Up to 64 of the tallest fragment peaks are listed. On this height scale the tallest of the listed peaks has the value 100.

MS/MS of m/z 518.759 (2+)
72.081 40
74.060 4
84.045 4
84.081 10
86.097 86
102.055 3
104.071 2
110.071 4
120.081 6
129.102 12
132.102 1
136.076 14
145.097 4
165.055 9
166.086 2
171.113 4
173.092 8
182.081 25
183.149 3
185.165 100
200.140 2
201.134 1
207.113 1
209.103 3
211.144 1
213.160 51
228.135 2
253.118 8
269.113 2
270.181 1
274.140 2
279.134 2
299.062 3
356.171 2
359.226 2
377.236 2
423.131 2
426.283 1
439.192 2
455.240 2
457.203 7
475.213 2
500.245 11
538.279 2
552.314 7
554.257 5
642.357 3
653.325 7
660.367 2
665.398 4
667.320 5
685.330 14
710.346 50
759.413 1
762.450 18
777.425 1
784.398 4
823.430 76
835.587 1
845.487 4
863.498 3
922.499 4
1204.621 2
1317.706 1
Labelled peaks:
m/z 182.081: y(1) +Y
m/z 253.118: y(2) +A
m/z 209.103: b(2) +HA
m/z 356.171: b(3) +F
m/z 455.240: b(4) +V
m/z 685.330: b(6) +TE
m/z 784.398: b(7) +V
m/z 538.279: b(5)-H2O
m/z 667.320: b(6)-H2O
m/z 72.081: imm V
m/z 74.060: imm T
m/z 84.045: imm E-H2O
m/z 102.055: imm E
m/z 110.071: imm H
m/z 120.081: imm F
m/z 136.076: imm Y
Assignment: HAFVTEVAY
P(correct): 0.99
Next best: none
Molecular formula: C49H69N11O14
Calculated monoisotopic mass: 1035.5025 Da
Explained intensity: 21%
Backbone bonds with an ion: 6 of 8
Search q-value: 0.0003
Order not fixed by the main ion series: H1-A2, T5-E6
Probable co-eluting peptide: LVIGVRESY (2+, m/z 518.30): b(2) 213.160, y(2) 269.113, y(4) 554.257, y(5) 653.325, y(6) 710.346, y(7) 823.430, y(8) 922.499

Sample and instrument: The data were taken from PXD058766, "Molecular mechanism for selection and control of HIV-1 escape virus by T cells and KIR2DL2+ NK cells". The study's record names Homo sapiens and Human immunodeficiency virus 1. Recorded for this sample: strain: CD4.221-C*12:02; material: B lymphoblastoid cells; treatment: HIV-1 NL4-3 PolV472A infection; genotype: virus Pol V472A mutant; time: 3 days post infection; extract: HLA class I peptides (W6/32 immunoprecipitation); fraction: even fraction pool. Note that the peptides were measured with no protease digestion. Source instrument: Q Exactive HF.